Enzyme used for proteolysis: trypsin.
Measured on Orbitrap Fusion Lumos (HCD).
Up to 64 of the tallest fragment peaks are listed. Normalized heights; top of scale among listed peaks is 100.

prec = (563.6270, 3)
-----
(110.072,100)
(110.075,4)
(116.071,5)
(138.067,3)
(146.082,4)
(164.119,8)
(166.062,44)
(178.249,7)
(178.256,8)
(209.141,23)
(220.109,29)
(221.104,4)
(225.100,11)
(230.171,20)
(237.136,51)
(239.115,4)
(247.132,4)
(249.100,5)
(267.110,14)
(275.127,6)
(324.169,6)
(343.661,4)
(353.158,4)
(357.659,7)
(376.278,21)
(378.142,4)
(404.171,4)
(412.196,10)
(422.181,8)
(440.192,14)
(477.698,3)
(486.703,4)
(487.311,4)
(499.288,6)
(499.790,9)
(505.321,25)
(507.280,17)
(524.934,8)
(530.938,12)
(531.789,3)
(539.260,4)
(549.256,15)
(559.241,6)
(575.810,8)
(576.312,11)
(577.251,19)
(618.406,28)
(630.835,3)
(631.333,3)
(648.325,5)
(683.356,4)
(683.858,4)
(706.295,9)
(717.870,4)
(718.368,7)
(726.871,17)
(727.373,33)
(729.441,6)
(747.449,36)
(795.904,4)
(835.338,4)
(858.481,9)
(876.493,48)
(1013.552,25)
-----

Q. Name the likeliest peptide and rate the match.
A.
1. VHSSQHHEELEK(+229.16) (prob. 0.99)

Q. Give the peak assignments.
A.
* 110.072 = immonium H
* 209.141 = a2
* 225.100 = internal HS
* 230.171 = cleaved tag
* 237.136 = b2
* 239.115 = internal HE-CO
* 247.132 = internal HH-CO
* 249.100 = internal HE-H2O
* 267.110 = internal HE
* 275.127 = internal HH
* 324.169 = b3
* 353.158 = internal SQH
* 376.278 = y1
* 404.171 = internal HHE
* 440.192 = internal HSSQ
* 487.311 = y2-H2O
* 505.321 = y2
* 507.280 = y6 2+
* 539.260 = b5
* 575.810 = y7 2+
* 576.312 = y7 2+ iso1
* 618.406 = y3
* 630.835 = y8-H2O 2+
* 631.333 = y8-H2O 2+ iso1
* 683.356 = y9 2+
* 683.858 = y9 2+ iso1
* 717.870 = y10-H2O 2+
* 726.871 = y10 2+
* 729.441 = y4-H2O
* 747.449 = y4
* 858.481 = y5-H2O
* 876.493 = y5
* 1013.552 = y6

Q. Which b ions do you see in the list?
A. b2, b3 and b5.

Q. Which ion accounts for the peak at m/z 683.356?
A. At m/z 683.356 the ion is y9 2+, which denotes the last 9 residues (SQHHEELEK), charge 2+.

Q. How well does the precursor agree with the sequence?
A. The mass error is +6.6 ppm, as the calculated m/z is 563.6233.